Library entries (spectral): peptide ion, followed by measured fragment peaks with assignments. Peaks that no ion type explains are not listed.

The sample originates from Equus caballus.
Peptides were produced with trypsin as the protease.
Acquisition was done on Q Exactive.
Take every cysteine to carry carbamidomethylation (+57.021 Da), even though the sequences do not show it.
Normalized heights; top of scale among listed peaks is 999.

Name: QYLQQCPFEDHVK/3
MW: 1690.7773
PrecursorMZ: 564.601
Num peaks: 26
101.071 625 a1
110.072 892 immonium H
120.081 520 immonium F
129.102 900 y1-H2O
130.086 316 y1-NH3
133.043 930 immonium C(cam)
136.076 999 immonium Y
147.113 616 y1
237.134 218 internal HV
242.150 258 internal LQ
246.181 255 y2
253.093 189 internal DH
264.134 260 a2
274.118 198 b2-H2O
383.240 294 y3
387.202 262 b3-H2O
388.186 176 b3-NH3
405.213 285 b3
498.267 198 y4
515.262 299 b4-H2O
626.256 331 internal PFEDH
627.308 236 y5
643.319 219 b5-H2O
725.324 222 internal PFEDHV
774.378 290 y6
871.431 716 y7
Certainty: secure, 99%